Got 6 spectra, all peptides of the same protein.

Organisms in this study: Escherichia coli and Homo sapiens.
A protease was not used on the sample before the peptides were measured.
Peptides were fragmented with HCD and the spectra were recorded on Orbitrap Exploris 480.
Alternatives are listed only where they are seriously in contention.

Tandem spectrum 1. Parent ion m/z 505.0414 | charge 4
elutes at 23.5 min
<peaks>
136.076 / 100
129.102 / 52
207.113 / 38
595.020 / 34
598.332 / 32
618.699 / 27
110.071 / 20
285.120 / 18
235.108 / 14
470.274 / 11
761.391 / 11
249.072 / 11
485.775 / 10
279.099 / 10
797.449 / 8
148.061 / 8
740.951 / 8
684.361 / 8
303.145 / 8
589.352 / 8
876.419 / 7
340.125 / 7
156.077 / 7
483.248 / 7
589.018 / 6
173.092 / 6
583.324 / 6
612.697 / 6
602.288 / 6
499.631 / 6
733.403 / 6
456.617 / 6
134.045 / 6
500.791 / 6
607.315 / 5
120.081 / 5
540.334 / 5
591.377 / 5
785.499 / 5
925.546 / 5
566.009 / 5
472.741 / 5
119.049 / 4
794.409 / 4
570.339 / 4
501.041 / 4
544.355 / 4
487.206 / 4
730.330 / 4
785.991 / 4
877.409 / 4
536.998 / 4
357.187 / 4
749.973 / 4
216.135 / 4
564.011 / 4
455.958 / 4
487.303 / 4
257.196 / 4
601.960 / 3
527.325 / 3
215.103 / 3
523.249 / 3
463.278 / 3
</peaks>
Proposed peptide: YASSKDAIKKKLTGIKHE [very strong, 99%]
Annotated peaks: 110.071 = H immonium | 136.076 = Y immonium | 148.061 = y1 | 207.113 = y3²⁺ | 216.135 = int. SK | 235.108 = b2 | 257.196 = int. KK | 285.120 = y2 | 455.958 = y12³⁺ | 463.278 = y8²⁺ | 500.791 = precursor-NH3⁴⁺ | 501.041 = precursor-NH3⁴⁺+i | 527.325 = y9²⁺ | 536.998 = y14³⁺ | 566.009 = y15³⁺ | 583.324 = y5 | 591.377 = y10²⁺ | 595.020 = y16³⁺ | 618.699 = y17³⁺ | 740.951 = y13²⁺ | 797.449 = y7 | 925.546 = y8

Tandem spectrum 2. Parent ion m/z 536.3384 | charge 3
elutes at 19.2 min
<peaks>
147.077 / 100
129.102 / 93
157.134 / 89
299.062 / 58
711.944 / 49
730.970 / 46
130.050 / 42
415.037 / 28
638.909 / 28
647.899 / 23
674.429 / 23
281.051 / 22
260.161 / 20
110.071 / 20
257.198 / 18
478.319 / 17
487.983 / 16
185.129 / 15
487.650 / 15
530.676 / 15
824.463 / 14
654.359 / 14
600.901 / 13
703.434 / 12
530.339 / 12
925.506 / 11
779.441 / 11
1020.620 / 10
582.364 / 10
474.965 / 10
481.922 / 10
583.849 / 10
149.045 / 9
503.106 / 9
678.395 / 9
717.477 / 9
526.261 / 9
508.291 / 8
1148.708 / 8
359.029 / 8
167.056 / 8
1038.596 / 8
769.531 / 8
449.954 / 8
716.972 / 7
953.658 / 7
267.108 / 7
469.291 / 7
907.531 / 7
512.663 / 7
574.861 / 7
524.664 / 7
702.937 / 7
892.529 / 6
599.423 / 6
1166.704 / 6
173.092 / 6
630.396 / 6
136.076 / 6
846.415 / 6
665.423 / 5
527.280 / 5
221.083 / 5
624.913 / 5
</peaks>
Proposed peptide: AIKKKLTGIKHELQ [very strong, 99%]
Annotated peaks: 110.071 = H immonium | 130.050 = y1-NH3 | 147.077 = y1 | 157.134 = a2 | 185.129 = b2 | 257.198 = int. KK | 260.161 = y2 | 267.108 = int. HE | 474.965 = y12³⁺ | 508.291 = int. IKHE | 512.663 = y13³⁺ | 526.261 = y4 | 530.339 = precursor-H2O³⁺ | 530.676 = precursor-H2O³⁺+i | 583.849 = y10²⁺ | 600.901 = b11-H2O²⁺ | 647.899 = y11²⁺ | 654.359 = y5 | 665.423 = b12-H2O²⁺ | 674.429 = b12²⁺ | 702.937 = y12-H2O²⁺ | 703.434 = y12-NH3²⁺ | 711.944 = y12²⁺ | 730.970 = b13²⁺ | 824.463 = y7 | 925.506 = y8 | 953.658 = b9 | 1038.596 = y9

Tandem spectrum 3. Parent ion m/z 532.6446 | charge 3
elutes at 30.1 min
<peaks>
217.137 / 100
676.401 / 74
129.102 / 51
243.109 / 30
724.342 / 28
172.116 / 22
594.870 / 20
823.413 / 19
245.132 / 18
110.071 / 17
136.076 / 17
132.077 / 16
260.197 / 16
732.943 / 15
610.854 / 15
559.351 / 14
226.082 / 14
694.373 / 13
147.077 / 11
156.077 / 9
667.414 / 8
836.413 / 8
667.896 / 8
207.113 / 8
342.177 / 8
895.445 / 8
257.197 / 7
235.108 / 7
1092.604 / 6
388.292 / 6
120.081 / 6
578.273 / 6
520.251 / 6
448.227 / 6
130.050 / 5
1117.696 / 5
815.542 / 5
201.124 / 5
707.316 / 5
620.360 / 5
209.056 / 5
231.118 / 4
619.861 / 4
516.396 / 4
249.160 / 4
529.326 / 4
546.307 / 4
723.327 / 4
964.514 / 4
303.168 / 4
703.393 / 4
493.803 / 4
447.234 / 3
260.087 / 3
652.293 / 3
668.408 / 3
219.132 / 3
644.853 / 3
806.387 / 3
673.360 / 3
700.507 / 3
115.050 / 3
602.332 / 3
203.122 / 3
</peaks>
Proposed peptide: MIYASSKDAIKKKL [very strong, 99%]
Annotated peaks: 136.076 = Y immonium | 207.113 = int. YA-CO | 217.137 = a2 | 235.108 = int. YA | 245.132 = b2 | 257.197 = int. KK | 260.197 = y2 | 303.168 = int. SSK | 388.292 = y3 | 559.351 = y10²⁺ | 594.870 = y11²⁺ | 676.401 = y12²⁺ | 700.507 = y6 | 732.943 = y13²⁺ | 815.542 = y7 | 1117.696 = y10

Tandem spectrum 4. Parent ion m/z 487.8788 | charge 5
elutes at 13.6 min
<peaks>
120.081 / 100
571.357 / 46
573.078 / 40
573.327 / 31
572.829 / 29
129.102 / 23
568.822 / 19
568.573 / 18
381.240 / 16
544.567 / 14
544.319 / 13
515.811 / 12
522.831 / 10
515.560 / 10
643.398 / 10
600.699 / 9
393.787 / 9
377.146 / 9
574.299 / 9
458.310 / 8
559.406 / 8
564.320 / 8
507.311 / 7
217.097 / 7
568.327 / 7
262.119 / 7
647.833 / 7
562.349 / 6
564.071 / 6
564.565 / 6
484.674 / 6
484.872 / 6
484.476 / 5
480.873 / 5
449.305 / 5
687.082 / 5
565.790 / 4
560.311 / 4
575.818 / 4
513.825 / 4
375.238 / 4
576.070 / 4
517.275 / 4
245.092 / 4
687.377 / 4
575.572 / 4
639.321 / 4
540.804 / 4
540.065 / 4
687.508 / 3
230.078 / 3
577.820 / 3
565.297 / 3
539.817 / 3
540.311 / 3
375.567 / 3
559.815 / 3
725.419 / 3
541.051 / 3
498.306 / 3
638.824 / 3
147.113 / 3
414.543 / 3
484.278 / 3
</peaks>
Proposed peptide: FNDMKVRKSSTPEEVKKRKK [very strong, 99%]
Annotated peaks: 120.081 = F immonium | 129.102 = y1-H2O | 147.113 = y1 | 230.078 = int. ND | 245.092 = b2-NH3 | 262.119 = b2 | 377.146 = b3 | 381.240 = y9³⁺ | 393.787 = y6²⁺ | 449.305 = y7-H2O²⁺ | 458.310 = y7²⁺ | 484.278 = precursor-H2O⁵⁺ | 484.476 = precursor-NH3⁵⁺ | 484.674 = precursor-NH3⁵⁺+i | 484.872 = precursor-NH3⁵⁺+2i | 513.825 = y8-H2O²⁺ | 522.831 = y8²⁺ | 559.406 = y4 | 562.349 = y9-H2O²⁺ | 571.357 = y9²⁺ | 600.699 = y15³⁺ | 638.824 = b11-H2O²⁺ | 639.321 = b11-NH3²⁺ | 643.398 = y16³⁺ | 647.833 = b11²⁺ | 687.082 = y17³⁺ | 725.419 = y18³⁺

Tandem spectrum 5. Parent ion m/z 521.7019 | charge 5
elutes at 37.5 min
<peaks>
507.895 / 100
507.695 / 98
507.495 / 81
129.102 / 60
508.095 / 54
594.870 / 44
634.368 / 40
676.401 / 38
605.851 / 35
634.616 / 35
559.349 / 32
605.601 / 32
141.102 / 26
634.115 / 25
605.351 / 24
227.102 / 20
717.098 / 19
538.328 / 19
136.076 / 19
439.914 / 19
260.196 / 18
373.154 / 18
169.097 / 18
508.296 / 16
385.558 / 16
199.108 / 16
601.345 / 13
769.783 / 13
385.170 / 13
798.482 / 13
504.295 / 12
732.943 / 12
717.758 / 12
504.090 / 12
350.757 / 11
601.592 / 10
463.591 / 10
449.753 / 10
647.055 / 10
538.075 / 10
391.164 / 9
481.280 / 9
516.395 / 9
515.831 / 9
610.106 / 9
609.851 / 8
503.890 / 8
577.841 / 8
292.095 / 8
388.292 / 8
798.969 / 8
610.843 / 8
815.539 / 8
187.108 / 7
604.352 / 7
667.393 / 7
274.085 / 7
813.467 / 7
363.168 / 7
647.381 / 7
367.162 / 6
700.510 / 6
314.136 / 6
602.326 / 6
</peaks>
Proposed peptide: APESAPLKSKMIYASSKDAIKKKL [very strong, 99%]
Annotated peaks: 136.076 = Y immonium | 141.102 = a2 | 169.097 = b2 | 260.196 = y2 | 314.136 = int. PES | 350.757 = y6²⁺ | 367.162 = b4-H2O | 385.170 = b4 | 388.292 = y3 | 507.495 = y23⁵⁺ | 507.695 = y23⁵⁺+i | 507.895 = y23⁵⁺+2i | 508.095 = y23⁵⁺+3i | 515.831 = y9²⁺ | 559.349 = y10²⁺ | 594.870 = y11²⁺ | 604.352 = y16³⁺ | 647.055 = y17³⁺ | 667.393 = y12-H2O²⁺ | 676.401 = y12²⁺ | 700.510 = y6 | 717.098 = y19³⁺ | 732.943 = y13²⁺ | 769.783 = y21³⁺ | 815.539 = y7

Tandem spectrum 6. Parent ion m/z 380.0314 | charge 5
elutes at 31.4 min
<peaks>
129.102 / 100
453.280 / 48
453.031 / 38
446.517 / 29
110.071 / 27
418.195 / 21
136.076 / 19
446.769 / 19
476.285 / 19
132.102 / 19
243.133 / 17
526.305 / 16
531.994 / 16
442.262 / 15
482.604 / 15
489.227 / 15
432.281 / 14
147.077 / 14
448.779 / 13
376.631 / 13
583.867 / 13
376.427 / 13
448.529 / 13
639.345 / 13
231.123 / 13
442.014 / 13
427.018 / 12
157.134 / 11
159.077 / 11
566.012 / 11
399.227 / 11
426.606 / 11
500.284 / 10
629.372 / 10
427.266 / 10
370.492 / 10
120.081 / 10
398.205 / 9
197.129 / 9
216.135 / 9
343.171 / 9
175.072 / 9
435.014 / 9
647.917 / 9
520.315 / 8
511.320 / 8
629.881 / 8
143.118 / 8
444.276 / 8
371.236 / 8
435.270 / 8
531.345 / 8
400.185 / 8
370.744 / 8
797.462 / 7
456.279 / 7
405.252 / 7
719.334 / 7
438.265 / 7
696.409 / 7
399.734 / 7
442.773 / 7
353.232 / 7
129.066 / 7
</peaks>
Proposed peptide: SSKDAIKKKLTGIKHEL [very strong, 99%]
Annotated peaks: 110.071 = H immonium | 132.102 = y1 | 147.077 = a2 | 175.072 = b2 | 243.133 = y2-H2O | 376.427 = precursor-H2O⁵⁺ | 376.631 = precursor-NH3⁵⁺ | 398.205 = y3 | 399.227 = y7²⁺ | 400.185 = b4-H2O | 418.195 = b4 | 432.281 = y11³⁺ | 446.769 = y8-H2O²⁺ | 489.227 = b5 | 526.305 = y4 | 531.994 = y14³⁺ | 583.867 = y10²⁺ | 629.372 = b12²⁺ | 647.917 = y11²⁺ | 696.409 = y6 | 797.462 = y7

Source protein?
Cofilin-1 (CFL1, P23528, Homo sapiens).

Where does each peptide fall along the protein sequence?
FNDMKVRKSSTPEEVKKRKK (15-34), APESAPLKSKMIYASSKDAIKKKL (105-128), MIYASSKDAIKKKL (115-128), YASSKDAIKKKLTGIKHE (117-134), SSKDAIKKKLTGIKHEL (119-135), AIKKKLTGIKHELQ (123-136).

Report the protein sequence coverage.
The coverage comes to 52 of 166 residues, or 31%.